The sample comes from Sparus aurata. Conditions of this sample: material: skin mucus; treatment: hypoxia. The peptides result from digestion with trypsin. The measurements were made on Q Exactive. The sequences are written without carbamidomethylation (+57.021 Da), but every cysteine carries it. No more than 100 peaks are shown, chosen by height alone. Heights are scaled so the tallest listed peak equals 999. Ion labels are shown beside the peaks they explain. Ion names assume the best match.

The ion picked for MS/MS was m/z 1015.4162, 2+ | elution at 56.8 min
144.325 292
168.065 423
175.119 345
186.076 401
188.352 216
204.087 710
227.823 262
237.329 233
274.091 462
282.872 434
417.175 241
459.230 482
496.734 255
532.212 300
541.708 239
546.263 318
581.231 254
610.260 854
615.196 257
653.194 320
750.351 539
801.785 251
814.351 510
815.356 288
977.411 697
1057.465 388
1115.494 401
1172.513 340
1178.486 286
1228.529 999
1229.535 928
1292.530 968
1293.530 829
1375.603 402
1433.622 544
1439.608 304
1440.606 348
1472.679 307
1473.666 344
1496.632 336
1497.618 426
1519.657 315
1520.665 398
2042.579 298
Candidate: unknown
Observed mass: 2028.818 Da